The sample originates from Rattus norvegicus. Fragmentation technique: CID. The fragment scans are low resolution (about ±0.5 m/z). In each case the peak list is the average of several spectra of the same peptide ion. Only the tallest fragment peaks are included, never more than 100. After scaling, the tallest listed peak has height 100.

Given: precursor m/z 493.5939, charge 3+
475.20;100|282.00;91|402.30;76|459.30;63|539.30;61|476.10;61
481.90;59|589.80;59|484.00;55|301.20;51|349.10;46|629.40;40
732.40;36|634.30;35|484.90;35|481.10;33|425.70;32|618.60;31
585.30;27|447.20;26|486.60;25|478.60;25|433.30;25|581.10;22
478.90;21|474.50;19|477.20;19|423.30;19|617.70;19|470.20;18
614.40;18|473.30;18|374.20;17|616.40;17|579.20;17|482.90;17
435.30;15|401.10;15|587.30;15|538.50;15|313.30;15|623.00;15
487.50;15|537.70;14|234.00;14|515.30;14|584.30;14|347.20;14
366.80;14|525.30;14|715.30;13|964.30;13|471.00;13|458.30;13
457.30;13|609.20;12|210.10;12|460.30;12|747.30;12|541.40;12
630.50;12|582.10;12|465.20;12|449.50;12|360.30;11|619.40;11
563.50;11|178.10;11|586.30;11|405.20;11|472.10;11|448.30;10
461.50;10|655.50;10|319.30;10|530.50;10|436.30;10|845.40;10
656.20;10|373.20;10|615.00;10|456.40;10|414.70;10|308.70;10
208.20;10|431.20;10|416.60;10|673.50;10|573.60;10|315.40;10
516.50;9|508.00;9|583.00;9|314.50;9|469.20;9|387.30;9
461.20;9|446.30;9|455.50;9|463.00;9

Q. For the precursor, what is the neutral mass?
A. The expression (m/z − 1.00728) × 3 evaluates to 1477.760 Da.

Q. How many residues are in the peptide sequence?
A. The peptide has 14 residues.

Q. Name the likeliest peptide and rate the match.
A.
1. FSVATQICNITPGK (very high, 99%)

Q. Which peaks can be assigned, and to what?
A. 301.20 is y3 | 366.80 is y7++ | 374.20 is b7++ | 402.30 is y4 | 405.20 is b4 | 423.30 is y8++ | 425.70 is b8++ | 515.30 is y5 | 539.30 is b10++ | 573.60 is y11++ | 589.80 is b11++ | 623.00 is y12++ | 629.40 is y6 | 630.50 is y6 isotope | 634.30 is b6 | 732.40 is y7 | 845.40 is y8

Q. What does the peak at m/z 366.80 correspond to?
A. m/z 366.80 is due to y7++, that is, the last 7 residues (CNITPGK), charge 2+.

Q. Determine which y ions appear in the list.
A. y3, y4, y5, y6, y7, y8, y11 and y12.